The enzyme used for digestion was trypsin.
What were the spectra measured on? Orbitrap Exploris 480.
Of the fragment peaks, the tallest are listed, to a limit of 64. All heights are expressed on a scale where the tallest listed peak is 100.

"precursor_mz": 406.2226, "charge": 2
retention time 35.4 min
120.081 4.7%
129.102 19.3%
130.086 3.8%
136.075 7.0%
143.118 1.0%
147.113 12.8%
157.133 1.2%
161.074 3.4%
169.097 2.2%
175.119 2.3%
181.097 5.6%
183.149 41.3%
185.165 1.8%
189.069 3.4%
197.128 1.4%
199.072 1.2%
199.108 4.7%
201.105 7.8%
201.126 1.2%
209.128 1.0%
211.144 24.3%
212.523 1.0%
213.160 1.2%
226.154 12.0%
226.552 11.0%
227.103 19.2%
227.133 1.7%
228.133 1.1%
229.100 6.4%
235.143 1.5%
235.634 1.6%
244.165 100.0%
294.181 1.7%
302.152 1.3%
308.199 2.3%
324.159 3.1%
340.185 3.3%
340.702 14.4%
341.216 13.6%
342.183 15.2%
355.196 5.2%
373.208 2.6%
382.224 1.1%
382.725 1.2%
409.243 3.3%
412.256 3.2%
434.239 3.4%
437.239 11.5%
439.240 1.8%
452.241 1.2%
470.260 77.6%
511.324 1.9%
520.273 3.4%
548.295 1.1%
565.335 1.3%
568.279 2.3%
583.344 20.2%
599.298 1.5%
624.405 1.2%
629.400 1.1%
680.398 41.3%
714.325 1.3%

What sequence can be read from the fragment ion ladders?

The precursor at m/z 406.2226 with charge 2+ has a neutral mass of 810.431 Da.

y ions, from the C-terminus, starting at water plus a proton (19.018):
y1 147.113: +128.095 = K
y2 244.165: +97.052 = P
y3 373.208: +129.043 = E
y4 470.260: +97.052 = P
y5 583.344: +113.084 = L/I
y6 680.398: +97.054 = P
From: last y ion; to: whole peptide (MH+); difference: 131.04 = M

From the N-terminus, the b series, with one proton (1.007) as its origin:
b2 229.100: +228.093 = a gap that fits D + L/I, or E + V, or M + P, or N + N (order open)
b3 342.183: +113.083 = L/I
b4 439.240: +97.057 = P
b5 568.279: +129.039 = E
How far from the last b ion to MH+ minus water? 225.15 = a gap that fits K + P (order open)

Peptide: MPLPEPK | calculated mass: 810.431 Da. The mass differences alone cannot distinguish L from I.

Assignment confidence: 99%
Peak assignments: 147.113 = y1 | 244.165 = y2 | 373.208 = y3 | 470.260 = y4 | 235.634 = y4(2+) | 583.344 = y5 | 680.398 = y6 | 340.702 = y6(2+) | 229.100 = b2 | 342.183 = b3 | 439.240 = b4 | 568.279 = b5 | 129.102 = y1-18 | 130.086 = y1-17 | 226.154 = y2-18 | 355.196 = y3-18 | 565.335 = y5-18 | 201.105 = a2 | 183.149 = int PL-28 | 199.108 = int PE-28 | 211.144 = int PL | 227.103 = int PE | 308.199 = int PLP | 340.185 = int LPE | 437.239 = int PLPE